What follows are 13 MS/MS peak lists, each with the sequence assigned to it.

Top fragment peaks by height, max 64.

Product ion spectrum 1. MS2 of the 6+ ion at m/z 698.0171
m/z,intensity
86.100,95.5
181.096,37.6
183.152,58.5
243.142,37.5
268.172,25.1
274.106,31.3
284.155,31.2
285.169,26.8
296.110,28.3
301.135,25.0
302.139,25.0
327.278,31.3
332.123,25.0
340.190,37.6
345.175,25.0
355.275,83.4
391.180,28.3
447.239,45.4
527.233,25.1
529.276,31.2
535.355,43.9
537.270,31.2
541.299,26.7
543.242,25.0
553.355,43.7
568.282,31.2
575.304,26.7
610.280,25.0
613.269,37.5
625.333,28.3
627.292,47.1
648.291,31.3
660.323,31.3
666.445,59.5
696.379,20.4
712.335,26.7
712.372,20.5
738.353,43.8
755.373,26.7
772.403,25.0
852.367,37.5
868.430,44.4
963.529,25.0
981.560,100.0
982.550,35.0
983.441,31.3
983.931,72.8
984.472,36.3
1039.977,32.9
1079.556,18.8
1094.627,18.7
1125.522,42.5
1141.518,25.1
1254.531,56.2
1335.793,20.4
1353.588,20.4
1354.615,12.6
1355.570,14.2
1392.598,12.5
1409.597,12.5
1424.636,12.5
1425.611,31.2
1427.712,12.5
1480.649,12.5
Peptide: KIIPTLEEGLQLPSPTATSQLPLESDAVEC(+57.02)LNYQHYK (high, 90%)
Modifications: carbamidomethylation on C30
Taxon: Homo sapiens
Peak assignments: b9 981.560 | b3 355.275 | b6 666.445 | int(PTLEEG) 627.292 | y3 447.239 | b5-H2O 535.355 | y5 738.353 | y8 1125.522 | y17++ 1039.977 | a3 327.278 | y16++ 983.441 | y4 575.304 | b12 1335.793 | b10 1094.627 | y11 1424.636

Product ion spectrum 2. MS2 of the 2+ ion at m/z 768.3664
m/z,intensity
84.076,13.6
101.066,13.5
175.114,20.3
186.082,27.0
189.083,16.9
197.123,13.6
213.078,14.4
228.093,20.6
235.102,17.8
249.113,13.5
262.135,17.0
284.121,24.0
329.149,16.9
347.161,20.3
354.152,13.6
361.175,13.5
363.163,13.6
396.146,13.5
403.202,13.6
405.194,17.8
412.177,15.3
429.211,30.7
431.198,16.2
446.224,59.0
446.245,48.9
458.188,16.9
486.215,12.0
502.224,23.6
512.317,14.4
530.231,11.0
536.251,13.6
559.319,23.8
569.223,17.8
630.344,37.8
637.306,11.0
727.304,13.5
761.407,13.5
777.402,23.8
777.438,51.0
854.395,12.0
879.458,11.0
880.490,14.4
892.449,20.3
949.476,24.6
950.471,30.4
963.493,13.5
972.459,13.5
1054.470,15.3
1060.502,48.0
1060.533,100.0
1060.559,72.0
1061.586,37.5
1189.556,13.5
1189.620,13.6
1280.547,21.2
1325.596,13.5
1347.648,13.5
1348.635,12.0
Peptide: TSGTEPADFALPSSR (very high, 99%)
Modifications: none
Taxon: Homo sapiens
Peak assignments: y10 1060.533 | y7 777.438 | y4-NH3 429.211 | y5 559.319 | y8 892.449 | b4 347.161 | b4-H2O 329.149 | b5-H2O 458.188 | y9 963.493 | y13 1347.648 | y12-NH3++ 637.306

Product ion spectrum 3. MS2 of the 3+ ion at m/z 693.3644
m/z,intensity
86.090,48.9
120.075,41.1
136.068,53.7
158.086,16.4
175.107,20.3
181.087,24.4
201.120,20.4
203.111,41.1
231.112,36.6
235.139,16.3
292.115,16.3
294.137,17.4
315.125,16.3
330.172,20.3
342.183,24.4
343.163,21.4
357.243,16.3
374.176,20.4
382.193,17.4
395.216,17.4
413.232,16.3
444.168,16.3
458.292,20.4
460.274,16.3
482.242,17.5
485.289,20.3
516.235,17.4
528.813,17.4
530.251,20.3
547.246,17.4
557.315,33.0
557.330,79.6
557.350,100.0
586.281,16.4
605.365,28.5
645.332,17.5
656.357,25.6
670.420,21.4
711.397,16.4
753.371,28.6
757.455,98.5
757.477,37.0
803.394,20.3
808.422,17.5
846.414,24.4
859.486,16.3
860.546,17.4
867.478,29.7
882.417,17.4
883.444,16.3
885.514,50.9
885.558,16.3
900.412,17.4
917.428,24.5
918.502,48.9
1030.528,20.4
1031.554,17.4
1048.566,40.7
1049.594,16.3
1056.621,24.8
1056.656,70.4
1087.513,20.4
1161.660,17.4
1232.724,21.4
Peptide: LNDLFGDAALYQSLPTLAR (high, 90%)
Modifications: none
Taxon: Homo sapiens
Peak assignments: y5 557.350 | y7 757.455 | y8 885.514 | y9 1048.566 | b9 917.428 | b8 846.414 | b3 343.163 | y6 670.420 | y11 1232.724 | b10 1030.528 | b9-NH3 900.412 | y9-NH3 1031.554 | y10 1161.660 | b5-NH3 586.281

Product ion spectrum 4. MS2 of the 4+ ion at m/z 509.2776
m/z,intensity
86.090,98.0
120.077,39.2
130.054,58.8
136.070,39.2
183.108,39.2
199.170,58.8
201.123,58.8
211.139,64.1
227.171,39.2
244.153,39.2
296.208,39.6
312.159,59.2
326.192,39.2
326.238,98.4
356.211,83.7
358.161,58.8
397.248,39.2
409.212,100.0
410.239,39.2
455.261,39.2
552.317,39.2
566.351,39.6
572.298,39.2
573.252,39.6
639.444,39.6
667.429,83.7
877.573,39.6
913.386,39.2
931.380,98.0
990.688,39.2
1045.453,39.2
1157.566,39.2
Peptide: ILVVIEPLLIDEDYYAR (high, 90%)
Modifications: none
Taxon: Homo sapiens
Peak assignments: y3 409.212 | b3 326.238 | b6 667.429 | b8 877.573 | b2 227.171

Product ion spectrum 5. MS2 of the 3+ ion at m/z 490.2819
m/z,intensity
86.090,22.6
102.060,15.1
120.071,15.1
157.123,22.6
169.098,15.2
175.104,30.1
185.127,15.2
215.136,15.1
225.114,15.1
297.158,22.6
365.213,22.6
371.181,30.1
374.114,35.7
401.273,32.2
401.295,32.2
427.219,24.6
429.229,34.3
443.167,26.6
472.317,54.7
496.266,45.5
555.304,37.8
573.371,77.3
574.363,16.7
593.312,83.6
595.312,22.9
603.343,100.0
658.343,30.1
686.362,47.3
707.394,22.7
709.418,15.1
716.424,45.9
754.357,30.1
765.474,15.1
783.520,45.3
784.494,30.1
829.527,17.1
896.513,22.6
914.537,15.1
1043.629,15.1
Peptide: ALLQEMPLTALLR (high, 90%)
Modifications: none
Taxon: Homo sapiens
Peak assignments: y5 573.371 | y4 472.317 | b6 686.362 | y7 783.520 | b5 555.304 | b2 185.127 | y8 914.537

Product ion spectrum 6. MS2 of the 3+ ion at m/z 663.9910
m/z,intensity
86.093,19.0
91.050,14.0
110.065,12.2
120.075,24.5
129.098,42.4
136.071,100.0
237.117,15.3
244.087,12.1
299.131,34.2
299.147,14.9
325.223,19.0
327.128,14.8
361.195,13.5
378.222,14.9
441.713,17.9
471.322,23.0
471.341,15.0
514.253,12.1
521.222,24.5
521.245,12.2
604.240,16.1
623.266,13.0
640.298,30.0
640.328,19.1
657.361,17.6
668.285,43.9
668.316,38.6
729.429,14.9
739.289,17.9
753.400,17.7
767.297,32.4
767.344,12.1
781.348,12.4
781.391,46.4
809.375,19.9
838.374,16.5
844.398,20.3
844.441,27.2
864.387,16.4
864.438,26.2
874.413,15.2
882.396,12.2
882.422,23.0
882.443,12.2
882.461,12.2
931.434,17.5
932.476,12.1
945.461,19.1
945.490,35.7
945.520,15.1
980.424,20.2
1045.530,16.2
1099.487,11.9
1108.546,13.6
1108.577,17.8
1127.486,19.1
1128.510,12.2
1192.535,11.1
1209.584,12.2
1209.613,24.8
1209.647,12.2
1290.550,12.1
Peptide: RGFC(+57.02)FITYTDEEPVKK (very high, 99%)
Modifications: carbamidomethylation on C4
Taxon: Homo sapiens
Peak assignments: b6 781.391 | b5 668.285 | y8 945.490 | a5 640.298 | y7 844.441 | y10 1209.613 | b4 521.222 | y4 471.322 | b7 882.422 | int(PVK) 325.223 | b7++ 441.713 | y9 1108.546 | b3 361.195 | b9-H2O 1128.510 | b8-H2O++ 514.253

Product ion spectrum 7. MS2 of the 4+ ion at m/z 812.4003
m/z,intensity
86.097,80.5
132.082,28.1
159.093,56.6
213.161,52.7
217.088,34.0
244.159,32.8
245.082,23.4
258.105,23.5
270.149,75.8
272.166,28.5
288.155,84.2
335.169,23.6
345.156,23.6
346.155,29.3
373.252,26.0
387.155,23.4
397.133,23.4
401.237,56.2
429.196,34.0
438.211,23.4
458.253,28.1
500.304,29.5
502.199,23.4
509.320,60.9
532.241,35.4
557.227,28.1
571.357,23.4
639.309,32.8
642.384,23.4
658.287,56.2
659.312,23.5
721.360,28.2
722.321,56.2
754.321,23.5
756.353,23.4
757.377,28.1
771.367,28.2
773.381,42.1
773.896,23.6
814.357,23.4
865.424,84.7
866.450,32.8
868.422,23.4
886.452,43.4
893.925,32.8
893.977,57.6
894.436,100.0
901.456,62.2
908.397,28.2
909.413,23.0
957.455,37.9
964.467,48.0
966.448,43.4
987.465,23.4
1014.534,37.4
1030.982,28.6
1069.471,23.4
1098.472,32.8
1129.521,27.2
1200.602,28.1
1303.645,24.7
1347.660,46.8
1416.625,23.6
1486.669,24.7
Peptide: SSIIVAADESTISWGPSPTFGELGYGDHKPK (high, 90%)
Modifications: none
Taxon: Homo sapiens
Peak assignments: y16++ 865.424 | b3 288.155 | imm(L/I) 86.097 | b3-H2O 270.149 | y8 901.456 | y4 509.320 | imm(W) 159.093 | b4 401.237 | y12 1347.660 | b9 886.452 | y14++ 773.381 | y9 1014.534 | int(PTFGE) 532.241 | y17++ 893.925 | b5 500.304 | y11 1200.602 | int(GDHK) 438.211 | b7 642.384

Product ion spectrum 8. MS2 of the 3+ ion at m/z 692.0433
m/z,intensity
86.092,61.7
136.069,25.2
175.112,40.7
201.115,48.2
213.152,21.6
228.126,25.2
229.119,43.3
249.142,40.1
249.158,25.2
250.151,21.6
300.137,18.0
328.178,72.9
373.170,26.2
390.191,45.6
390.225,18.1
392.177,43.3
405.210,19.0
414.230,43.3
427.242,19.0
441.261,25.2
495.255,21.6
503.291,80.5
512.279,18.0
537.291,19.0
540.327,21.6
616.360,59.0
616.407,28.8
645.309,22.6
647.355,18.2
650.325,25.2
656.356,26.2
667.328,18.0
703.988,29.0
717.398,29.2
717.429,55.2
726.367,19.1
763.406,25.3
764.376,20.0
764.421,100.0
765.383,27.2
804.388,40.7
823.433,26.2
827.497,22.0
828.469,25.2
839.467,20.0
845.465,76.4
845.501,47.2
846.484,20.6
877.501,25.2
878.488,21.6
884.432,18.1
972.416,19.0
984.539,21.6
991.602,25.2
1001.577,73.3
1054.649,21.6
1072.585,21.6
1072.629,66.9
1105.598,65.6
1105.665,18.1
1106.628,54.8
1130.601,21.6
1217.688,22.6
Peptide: LDVLVNNAYAGVQTILNTR (high, 90%)
Modifications: none
Taxon: Homo sapiens
Peak assignments: y4 503.291 | y9 1001.577 | y10 1072.629 | y6 717.429 | y7 845.501 | b2 229.119 | y7-NH3 828.469 | y11-H2O 1217.688 | y9-NH3 984.539 | b11 1130.601 | b8 839.467

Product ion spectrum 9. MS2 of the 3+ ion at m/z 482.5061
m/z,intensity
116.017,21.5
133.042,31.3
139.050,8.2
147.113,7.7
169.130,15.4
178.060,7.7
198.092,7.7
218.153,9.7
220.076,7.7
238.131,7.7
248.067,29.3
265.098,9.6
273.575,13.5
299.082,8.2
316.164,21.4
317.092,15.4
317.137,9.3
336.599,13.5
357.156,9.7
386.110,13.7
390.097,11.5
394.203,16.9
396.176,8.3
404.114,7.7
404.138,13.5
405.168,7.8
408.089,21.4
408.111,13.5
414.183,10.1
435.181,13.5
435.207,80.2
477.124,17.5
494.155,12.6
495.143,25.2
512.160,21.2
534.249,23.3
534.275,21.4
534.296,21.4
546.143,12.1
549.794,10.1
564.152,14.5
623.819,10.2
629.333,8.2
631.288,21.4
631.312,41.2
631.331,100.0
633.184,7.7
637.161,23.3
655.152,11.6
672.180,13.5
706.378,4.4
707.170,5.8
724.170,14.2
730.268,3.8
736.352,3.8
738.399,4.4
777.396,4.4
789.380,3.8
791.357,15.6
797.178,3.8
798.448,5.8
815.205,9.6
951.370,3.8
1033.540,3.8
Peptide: SC(+57.02)C(+57.02)SC(+57.02)C(+57.02)PVGC(+57.02)AK (very high, 99%)
Modifications: carbamidomethylation on C2, carbamidomethylation on C3, carbamidomethylation on C5, carbamidomethylation on C6 and carbamidomethylation on C10
Peak assignments: y6 631.331 | y4 435.207 | imm(C(cam)) 133.042 | b2 248.067 | b5-H2O 637.161 | y6++ 316.164 | y5 534.275 | b4-H2O 477.124 | y7 791.357 | b5 655.152 | b3-H2O 390.097 | int(C(+57.02)PVG) 414.183 | y2 218.153 | b6 815.205 | y7++ 396.176 | y1 147.113 | a2 220.076 | b6-H2O 797.178 | y8 951.370

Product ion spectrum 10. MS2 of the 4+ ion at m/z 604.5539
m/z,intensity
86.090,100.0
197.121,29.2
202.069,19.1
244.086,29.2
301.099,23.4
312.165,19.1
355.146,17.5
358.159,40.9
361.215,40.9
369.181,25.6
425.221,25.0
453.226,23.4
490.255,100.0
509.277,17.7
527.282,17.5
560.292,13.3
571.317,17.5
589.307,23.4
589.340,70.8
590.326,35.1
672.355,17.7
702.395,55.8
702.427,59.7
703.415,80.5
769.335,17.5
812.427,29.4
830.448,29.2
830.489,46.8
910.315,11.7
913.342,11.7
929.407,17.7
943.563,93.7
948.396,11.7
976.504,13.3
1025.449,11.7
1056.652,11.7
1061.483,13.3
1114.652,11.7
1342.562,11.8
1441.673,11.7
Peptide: ELDLSNNC(+57.02)LGDAGILQLVESVR (high, 90%)
Modifications: carbamidomethylation on C8
Taxon: Homo sapiens
Peak assignments: y4 490.255 | y8 943.563 | y5 589.340 | y6 702.427 | y7 830.489 | b3 358.159 | y3 361.215 | b4-H2O 453.226 | y5-H2O 571.317 | b7-NH3 769.335 | b13-NH3 1342.562 | y9 1056.652

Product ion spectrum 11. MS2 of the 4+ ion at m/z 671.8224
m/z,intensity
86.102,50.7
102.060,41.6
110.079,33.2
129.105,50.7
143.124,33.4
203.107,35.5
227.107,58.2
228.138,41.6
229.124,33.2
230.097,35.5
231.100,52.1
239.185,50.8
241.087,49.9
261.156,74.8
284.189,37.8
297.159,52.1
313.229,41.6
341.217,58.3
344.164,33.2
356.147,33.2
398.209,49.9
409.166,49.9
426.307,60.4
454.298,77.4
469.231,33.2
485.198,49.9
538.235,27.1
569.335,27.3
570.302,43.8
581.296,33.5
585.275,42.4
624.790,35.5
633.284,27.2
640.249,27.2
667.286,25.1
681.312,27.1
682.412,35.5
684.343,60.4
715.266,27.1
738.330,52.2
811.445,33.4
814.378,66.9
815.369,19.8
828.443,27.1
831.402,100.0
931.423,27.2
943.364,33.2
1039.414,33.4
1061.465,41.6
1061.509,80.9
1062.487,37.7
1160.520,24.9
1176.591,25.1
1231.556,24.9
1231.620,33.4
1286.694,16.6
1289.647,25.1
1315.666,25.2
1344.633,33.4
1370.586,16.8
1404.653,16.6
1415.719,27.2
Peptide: GLLGLPEEETELDNLTEFNTAHNK (high, 90%)
Modifications: none
Taxon: Homo sapiens
Peak assignments: y7 831.402 | y9 1061.509 | b5 454.298 | y2 261.156 | y7-NH3 814.378 | a5 426.307 | y6 684.343 | b4 341.217 | y3 398.209 | y5 570.302 | int(PEE) 356.147 | int(LPEE) 469.231

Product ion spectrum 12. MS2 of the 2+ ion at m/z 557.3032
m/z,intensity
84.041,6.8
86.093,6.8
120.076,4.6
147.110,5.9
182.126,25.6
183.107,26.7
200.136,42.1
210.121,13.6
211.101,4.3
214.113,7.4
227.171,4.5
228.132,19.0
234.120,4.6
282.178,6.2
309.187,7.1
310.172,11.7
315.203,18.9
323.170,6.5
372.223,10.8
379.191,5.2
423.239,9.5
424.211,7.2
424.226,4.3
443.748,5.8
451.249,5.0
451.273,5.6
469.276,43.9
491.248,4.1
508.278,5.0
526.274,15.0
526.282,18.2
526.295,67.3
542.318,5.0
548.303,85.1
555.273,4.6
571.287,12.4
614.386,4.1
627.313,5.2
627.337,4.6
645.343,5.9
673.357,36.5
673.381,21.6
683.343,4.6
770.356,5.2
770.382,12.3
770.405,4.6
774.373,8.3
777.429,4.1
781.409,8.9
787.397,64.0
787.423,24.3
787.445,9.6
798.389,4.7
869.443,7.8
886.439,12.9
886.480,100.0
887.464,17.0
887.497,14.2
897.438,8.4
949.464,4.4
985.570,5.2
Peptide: QVVNFGPGPAK (very high, 99%)
Modifications: none
Taxon: Homo sapiens
Peak assignments: y9 886.480 | prec-H2O++ 548.303 | y6 526.295 | y5 469.276 | a2 200.136 | y7 673.357 | y8 787.423 | b2 228.132 | y3 315.203 | b2-H2O 210.121 | b5-NH3 571.287 | y8-NH3 770.382 | b3-NH3 310.172 | y4 372.223 | b4-H2O 423.239 | b8-H2O 781.409 | y9-NH3 869.443 | b3-H2O 309.187 | int(PGPA) 323.170 | b6 645.343 | y1 147.110 | y9++ 443.748 | b6-H2O 627.313 | b4-NH3 424.226

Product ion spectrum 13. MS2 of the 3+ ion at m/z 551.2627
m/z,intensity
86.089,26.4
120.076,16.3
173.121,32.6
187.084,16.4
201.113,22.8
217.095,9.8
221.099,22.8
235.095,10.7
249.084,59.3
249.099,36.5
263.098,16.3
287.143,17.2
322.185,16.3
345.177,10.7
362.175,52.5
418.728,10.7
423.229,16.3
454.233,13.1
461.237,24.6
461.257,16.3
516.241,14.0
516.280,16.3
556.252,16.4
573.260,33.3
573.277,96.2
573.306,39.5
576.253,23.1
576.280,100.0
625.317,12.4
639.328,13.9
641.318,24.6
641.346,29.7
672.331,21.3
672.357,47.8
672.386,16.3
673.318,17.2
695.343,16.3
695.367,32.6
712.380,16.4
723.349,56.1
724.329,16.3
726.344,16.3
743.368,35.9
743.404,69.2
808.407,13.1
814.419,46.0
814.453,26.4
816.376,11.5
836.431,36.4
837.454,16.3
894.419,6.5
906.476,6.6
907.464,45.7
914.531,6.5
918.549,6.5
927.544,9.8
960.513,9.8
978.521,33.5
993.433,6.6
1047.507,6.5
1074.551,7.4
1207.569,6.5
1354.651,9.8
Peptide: TVPFC(+57.02)STFAAFFTR (high, 90%)
Modifications: carbamidomethylation on C5
Taxon: Homo sapiens
Peak assignments: y5 641.346 | y6 712.380 | y3 423.229 | y6-NH3 695.343 | y12++ 726.344 | y8 960.513 | y11 1354.651 | b9-H2O 993.433 | y9 1047.507 | y10 1207.569

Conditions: The sample analysed here came from Homo sapiens. Peptides were generated by digestion with trypsin. The instrument in this experiment was TripleTOF 5600.